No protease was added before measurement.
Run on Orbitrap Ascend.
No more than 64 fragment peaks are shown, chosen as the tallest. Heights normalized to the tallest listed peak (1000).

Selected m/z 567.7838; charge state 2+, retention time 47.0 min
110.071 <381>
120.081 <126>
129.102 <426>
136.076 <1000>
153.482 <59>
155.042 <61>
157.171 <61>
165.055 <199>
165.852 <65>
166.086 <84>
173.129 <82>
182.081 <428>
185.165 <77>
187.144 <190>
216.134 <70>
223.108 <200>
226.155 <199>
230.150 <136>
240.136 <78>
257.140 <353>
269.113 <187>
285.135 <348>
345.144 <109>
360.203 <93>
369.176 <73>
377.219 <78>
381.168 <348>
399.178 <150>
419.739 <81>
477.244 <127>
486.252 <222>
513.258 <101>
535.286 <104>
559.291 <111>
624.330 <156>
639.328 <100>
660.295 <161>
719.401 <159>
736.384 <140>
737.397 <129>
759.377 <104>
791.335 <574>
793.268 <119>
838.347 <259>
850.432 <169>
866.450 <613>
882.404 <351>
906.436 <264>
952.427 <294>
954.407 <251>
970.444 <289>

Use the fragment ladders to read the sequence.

In neutral form, the 2+ precursor at m/z 567.7838 has a mass of 1133.553 Da.

y series, read from the C-terminus, starting from water plus a proton (19.018):
y1 182.081: +163.063 = Y
y2 269.113: +87.032 = S
y? 639.328: +370.215 = a stretch of undetermined residues
y? 736.384: +97.056 = P
y? 850.432: +114.048 = N
Spacing between the final y ion and MH+: 284.13 = perhaps F + H (order unknown)

With a proton (1.007) as the starting point, the b ladder from the N-terminus reads:
b2 285.135: +284.128 = perhaps F + H (order unknown)
b3 399.178: +114.043 = N
b5 624.330: +225.152 = perhaps K + P (order unknown)
b6 737.397: +113.067 = L/I
b7 866.450: +129.053 = E
Subtract the last b ion from the whole peptide (MH+, less water): 250.10 = perhaps S + Y (order unknown)

From b 624.330, y 639.328 and the neutral mass: 128.09 = K

So far the sequence reads (284.128 Da)NPKLESY, with masses in place of the unread parts. L is written for L/I.

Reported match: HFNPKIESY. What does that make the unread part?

HF accounts for the 284.128 gap (calc. 284.127).
Its calculated mass is 1133.551 Da, and the precursor gives 1133.553.

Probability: 99%
Fragment ions: Imm-H 110.071 | Imm-F 120.081 | Imm-Y 136.076 | y1 182.081 | internal PK 226.155 | a2 257.140 | y2 269.113 | b2 285.135 | b6-H2O²⁺ 360.203 | b3-H2O 381.168 | b3 399.178 | b8²⁺ 477.244 | b5 624.330 | y5 639.328 | b6-H2O 719.401 | y6 736.384 | b6 737.397 | y7 850.432 | b7 866.450